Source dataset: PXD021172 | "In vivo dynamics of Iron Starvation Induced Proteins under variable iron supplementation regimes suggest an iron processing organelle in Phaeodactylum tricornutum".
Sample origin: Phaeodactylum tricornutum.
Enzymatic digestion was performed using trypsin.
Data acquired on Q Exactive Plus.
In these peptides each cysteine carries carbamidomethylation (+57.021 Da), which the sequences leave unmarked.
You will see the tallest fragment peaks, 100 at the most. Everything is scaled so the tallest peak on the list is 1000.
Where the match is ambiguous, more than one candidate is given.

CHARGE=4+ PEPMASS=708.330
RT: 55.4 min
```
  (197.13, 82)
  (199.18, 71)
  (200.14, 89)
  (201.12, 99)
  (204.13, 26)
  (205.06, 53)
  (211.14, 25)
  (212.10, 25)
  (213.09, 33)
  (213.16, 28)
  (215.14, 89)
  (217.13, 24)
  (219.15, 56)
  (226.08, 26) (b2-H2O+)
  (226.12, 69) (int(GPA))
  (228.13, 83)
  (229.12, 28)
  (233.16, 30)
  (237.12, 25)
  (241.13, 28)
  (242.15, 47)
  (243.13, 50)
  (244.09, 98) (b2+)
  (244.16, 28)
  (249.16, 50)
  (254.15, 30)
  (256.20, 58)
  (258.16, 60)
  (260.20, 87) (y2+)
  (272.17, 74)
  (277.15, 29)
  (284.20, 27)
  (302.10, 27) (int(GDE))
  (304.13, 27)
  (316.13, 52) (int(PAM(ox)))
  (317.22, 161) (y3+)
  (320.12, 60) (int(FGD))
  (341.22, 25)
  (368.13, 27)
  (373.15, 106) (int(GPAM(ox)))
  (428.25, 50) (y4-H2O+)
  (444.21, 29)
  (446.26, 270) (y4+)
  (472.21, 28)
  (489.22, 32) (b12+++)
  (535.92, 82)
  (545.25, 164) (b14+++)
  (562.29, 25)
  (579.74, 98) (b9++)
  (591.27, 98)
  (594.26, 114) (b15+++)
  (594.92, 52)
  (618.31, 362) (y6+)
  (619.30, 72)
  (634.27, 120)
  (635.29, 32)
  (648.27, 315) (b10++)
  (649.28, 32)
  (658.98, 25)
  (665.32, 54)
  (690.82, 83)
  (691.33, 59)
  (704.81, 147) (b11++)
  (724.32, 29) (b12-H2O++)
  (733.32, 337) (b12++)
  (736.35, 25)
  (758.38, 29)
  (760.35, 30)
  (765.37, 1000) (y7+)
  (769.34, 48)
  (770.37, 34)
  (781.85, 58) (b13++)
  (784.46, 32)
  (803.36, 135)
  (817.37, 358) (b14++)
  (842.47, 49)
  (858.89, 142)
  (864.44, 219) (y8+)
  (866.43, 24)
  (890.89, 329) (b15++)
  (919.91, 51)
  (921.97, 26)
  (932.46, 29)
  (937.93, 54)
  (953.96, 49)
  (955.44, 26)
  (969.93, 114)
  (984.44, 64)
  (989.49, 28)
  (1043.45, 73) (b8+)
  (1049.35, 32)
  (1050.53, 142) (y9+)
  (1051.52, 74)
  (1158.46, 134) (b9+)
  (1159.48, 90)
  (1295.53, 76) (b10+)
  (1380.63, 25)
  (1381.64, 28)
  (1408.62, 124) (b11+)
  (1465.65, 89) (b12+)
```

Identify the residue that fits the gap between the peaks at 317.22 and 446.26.
Spacing 129.04 -> glutamate (E), residue mass 129.04.

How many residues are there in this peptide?
Its length is 24 residues.

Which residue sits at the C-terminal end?
Lysine, written K.

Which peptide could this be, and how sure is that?
DQYHLRDDDHIGPAM(ox)WVFGDEGLK, 99%

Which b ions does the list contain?
b2, b8, b9, b10, b11, b12, b13, b14 and b15.

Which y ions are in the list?
y2, y3, y4, y6, y7, y8 and y9.